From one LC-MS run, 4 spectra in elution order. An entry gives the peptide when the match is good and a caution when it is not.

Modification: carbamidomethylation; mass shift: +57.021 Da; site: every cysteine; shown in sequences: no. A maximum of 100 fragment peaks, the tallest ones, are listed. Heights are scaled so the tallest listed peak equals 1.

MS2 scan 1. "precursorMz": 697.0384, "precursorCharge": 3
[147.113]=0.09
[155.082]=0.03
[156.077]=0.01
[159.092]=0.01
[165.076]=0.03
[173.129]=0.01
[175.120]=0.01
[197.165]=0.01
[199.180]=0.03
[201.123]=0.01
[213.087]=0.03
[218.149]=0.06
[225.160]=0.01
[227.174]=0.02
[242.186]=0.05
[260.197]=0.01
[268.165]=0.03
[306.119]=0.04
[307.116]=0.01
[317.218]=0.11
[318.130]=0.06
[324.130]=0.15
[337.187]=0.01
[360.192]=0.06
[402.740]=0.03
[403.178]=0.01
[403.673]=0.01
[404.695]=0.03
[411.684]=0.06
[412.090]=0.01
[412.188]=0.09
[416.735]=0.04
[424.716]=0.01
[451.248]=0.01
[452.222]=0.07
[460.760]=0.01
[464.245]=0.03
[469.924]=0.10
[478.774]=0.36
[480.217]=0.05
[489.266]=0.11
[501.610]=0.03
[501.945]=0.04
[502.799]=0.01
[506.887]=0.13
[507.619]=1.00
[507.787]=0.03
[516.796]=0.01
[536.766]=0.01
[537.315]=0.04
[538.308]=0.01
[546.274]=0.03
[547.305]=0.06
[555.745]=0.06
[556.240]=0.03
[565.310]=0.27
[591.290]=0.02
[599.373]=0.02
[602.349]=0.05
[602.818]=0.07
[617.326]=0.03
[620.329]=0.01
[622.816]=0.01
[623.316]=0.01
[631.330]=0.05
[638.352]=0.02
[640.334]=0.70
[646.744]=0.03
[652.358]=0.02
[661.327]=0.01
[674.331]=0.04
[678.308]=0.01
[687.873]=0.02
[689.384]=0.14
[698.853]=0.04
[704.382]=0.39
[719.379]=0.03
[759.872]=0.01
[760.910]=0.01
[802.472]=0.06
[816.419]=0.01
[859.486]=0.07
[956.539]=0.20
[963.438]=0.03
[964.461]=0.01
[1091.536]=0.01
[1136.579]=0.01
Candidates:
  (carb)-YHPKIKGEHPGLSIGDVAK, 90%
Fragment assignments:
ion	m/z
y13++	640.334
y14++	704.382
y10++	478.774
y10	956.539
internal-GEH	324.130
y7	689.384
y3	317.218
y5	489.266
y1	147.113
y12-H2O++	602.818
y9	859.486
internal-KGEH	452.222
y11++	547.305
y2	218.149
y8	802.472
y13-H2O++	631.330
internal-KI	242.186
y6	602.349
internal-GEH-H2O	306.119
internal-PGL	268.165
internal-PG	155.082
y2-NH3	201.123

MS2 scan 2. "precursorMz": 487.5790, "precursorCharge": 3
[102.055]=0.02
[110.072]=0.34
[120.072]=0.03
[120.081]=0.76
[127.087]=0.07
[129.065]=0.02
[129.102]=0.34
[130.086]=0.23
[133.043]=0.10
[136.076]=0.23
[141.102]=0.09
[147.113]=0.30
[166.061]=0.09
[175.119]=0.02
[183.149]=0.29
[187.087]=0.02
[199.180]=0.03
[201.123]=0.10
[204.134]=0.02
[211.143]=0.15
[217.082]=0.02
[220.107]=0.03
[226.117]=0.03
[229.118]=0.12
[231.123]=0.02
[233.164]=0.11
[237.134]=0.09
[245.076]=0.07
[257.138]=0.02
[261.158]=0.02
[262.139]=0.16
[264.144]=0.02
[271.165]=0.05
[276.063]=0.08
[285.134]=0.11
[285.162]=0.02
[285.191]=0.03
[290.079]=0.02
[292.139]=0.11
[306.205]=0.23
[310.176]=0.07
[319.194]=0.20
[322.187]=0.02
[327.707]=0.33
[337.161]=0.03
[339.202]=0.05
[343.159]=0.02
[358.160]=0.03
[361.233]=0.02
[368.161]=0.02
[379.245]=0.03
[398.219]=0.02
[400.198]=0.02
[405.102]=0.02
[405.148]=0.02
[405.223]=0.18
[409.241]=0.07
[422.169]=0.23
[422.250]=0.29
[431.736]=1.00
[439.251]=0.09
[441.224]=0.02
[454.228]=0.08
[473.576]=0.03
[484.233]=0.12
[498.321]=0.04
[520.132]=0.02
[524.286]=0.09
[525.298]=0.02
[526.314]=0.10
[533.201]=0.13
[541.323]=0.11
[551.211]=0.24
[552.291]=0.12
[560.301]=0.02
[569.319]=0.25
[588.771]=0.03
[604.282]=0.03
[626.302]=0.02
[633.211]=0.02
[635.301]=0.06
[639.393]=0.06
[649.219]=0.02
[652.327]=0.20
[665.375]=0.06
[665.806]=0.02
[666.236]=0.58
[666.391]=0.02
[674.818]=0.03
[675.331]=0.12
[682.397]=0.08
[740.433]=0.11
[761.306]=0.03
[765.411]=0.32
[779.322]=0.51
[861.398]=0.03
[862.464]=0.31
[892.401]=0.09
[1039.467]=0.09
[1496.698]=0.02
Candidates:
  (carb)-IKHFILDECDK, 99%
Fragment assignments:
ion	m/z
imm. F	120.081
y5	666.236
y6	779.322
a1	129.102
imm. H	110.072
y1	147.113
b3	422.250
b4	569.319
y4	551.211
y3	422.169
y1-NH3	130.086
b3-NH3	405.223
y2	262.139
y4-H2O	533.201
internal-LD	229.118
b4-NH3	552.291
internal-FI-CO	233.164
internal-HF	285.134
a4	541.323
imm. C(cam)	133.043
internal-LD-CO	201.123
internal-KHFI	526.314
y8	1039.467
y7	892.401
b5	682.397
internal-CD	276.063
internal-DE	245.076
b5-NH3	665.375
y9++	588.771
b2	285.191
internal-LDE	358.160
y6-H2O	761.306
y5-NH3	649.219
internal-HF-CO	257.138
internal-HFI	398.219
imm. E	102.055
b4++	285.162
internal-DE-CO	217.082
internal-EC	290.079
internal-FI	261.158
y3-NH3	405.148
internal-DECD	520.132

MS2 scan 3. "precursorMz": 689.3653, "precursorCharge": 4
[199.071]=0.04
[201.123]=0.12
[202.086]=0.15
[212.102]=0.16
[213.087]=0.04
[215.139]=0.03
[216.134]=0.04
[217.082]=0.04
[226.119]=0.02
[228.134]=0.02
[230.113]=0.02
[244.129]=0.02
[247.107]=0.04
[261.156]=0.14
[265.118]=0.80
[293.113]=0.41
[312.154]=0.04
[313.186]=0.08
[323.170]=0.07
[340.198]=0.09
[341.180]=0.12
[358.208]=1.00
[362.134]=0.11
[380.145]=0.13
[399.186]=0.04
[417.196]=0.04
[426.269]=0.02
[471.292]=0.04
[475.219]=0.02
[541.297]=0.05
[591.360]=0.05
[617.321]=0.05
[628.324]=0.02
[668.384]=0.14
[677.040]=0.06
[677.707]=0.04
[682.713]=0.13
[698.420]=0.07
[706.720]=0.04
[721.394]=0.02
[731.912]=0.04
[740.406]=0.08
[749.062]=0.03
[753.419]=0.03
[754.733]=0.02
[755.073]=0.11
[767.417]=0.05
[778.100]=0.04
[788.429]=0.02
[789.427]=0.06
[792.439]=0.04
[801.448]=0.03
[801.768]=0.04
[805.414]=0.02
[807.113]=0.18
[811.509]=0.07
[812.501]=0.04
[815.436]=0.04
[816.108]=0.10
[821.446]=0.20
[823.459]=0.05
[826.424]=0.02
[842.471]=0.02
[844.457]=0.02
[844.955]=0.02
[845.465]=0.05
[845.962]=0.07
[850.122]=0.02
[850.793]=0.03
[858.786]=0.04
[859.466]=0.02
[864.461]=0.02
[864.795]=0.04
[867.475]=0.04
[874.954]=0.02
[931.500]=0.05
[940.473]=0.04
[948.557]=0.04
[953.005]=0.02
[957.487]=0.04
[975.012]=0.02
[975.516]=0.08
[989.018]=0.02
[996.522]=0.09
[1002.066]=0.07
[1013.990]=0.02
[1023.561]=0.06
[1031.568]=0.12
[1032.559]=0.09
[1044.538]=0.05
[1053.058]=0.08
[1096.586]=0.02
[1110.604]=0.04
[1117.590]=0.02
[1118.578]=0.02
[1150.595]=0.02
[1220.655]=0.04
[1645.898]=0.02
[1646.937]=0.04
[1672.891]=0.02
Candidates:
  YESLTDPSK(carb)LDSGKELHINLIPNK, 60%
  YESLTDPSKLDSGK(carb)ELHINLIPNK, 35%
  (carb)-YESLTDPSKLDSGKELHINLIPNK, 5%
Fragment assignments, assuming the first:
ion	m/z
y3	358.208
a2	265.118
b2	293.113
y22+++	821.446
internal-PN	212.102
y2	261.156
y18+++	682.713
b3	380.145
y3-NH3	341.180
internal-SL	201.123
b3-H2O	362.134
y3-H2O	340.198
y7	811.509
y15++	845.962
y6	698.420
y18++	1023.561
y14++	789.427
internal-SLTD	417.196
y8	948.557
internal-ES-H2O	199.071
y4	471.292
y21+++	792.439
y23+++ iso1	864.795
internal-ES	217.082
y13++	731.912
internal-DP	213.087
internal-LT	215.139
y2-NH3	244.129
y20+++	754.733
internal-IN	228.134
y23+++	864.461
b4-H2O	475.219

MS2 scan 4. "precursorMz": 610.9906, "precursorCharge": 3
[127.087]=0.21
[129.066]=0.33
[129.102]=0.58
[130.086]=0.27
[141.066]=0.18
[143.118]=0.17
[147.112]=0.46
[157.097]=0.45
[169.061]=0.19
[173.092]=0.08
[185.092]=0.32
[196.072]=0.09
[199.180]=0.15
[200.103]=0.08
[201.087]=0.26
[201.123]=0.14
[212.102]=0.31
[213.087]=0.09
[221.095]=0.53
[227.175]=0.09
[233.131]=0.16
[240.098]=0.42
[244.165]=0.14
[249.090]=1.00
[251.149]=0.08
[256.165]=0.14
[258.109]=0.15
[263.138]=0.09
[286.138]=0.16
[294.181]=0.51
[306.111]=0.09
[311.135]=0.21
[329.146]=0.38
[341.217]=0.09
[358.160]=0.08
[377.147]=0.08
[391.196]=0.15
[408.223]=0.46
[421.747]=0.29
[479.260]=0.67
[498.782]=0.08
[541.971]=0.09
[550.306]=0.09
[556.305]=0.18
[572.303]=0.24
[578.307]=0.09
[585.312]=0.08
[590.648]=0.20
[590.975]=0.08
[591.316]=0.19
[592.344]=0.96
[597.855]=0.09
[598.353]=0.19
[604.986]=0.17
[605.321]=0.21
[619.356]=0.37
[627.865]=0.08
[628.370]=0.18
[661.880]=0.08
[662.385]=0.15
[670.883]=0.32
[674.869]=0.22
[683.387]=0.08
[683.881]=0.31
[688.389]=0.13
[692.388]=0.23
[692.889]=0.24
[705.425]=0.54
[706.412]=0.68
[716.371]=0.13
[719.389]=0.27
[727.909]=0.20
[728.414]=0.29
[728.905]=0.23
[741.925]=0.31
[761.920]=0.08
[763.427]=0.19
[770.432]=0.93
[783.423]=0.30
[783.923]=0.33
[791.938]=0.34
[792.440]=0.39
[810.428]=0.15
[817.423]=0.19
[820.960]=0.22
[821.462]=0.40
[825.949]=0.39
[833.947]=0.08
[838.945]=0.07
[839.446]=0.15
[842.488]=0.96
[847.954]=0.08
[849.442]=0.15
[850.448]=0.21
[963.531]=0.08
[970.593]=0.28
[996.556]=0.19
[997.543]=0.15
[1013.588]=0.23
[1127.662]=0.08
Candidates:
  M(ox)TGAAEQIK(carb)HILANFK, 50%
  (carb)-M(ox)TGAAEQIKHILANFK, 50%
Fragment assignments, assuming the first:
ion	m/z
b2	249.090
y5	592.344
y7	842.488
y4	479.260
y1-H2O	129.102
y6	705.425
a2	221.095
y2	294.181
y3	408.223
y1	147.112
internal-EQ-H2O	240.098
y14++ iso1	792.440
internal-AEQ	329.146
y10-NH3++	619.356
y14++	791.938
y14-NH3++ iso1	783.923
internal-GA	129.066
b2-CH4SO	185.092
y11-NH3++	683.881
y14-NH3++	783.423
y7++	421.747
y12++ iso1	728.414
y1-NH3	130.086
y12-NH3++	719.389
internal-AE	201.087
y11++ iso1	692.889
y8	1013.588
y11++	692.388
internal-AEQ-H2O	311.135
precursor-H2O+++ iso1	605.321
y12++	727.909
y13++	763.427
y8-NH3	996.556
precursor-H2O+++	604.986
y3-NH3	391.196
internal-IL-CO	199.180
internal-EQ	258.109
b3	306.111
internal-QIK(carb)H	550.306
internal-IL	227.175
internal-AE-CO	173.092
y10++	627.865
y15-NH3++	833.947
internal-HI	251.149
y8-NH3++	498.782
b4	377.147
y11-H2O++	683.387
internal-GAA	200.103

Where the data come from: Taxonomy: Homo sapiens. The sample: strain: LoVo. The technique used to fragment the peptides was HCD.